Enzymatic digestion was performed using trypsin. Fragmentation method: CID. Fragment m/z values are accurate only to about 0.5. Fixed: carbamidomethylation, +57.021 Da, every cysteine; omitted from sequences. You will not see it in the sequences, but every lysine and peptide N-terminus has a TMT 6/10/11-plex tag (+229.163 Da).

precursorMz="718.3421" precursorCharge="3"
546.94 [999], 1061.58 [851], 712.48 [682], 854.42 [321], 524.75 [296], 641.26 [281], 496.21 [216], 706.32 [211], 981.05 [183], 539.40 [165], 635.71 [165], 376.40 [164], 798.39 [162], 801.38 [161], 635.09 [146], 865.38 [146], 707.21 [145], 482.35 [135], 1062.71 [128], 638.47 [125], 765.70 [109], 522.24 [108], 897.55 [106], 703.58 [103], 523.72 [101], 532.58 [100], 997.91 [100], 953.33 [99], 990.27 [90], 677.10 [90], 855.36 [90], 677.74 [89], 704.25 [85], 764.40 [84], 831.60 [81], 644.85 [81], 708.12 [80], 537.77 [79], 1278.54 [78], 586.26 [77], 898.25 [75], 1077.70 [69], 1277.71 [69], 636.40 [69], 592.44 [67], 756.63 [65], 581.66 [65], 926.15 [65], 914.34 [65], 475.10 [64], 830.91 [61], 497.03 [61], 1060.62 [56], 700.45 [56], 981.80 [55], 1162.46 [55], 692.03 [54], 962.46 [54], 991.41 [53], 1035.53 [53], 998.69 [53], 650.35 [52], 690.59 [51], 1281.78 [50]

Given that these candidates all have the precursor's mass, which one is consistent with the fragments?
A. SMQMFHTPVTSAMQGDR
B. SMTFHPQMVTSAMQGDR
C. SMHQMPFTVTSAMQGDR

A.

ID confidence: firm, 99%
Peak identities: y4 at 475.10; y6 +AM at 677.10; y7 +S at 764.40; y8 +T at 865.38; y10 +PV at 1061.58; y11 +T at 1162.46; y11^2 at 581.66; y12^2 +H at 650.35; b5 at 854.42; b6^2 +H at 496.21; b7^2 +T at 546.94; b9^2 +PV at 644.85; b16^2 at 990.27; b8-H2O^2 at 586.26; b13-H2O^2 at 830.91; b16-H2O^2 at 981.05; precursor-H2O^3 at 712.48; b5 isotope at 855.36; y10 isotope at 1062.71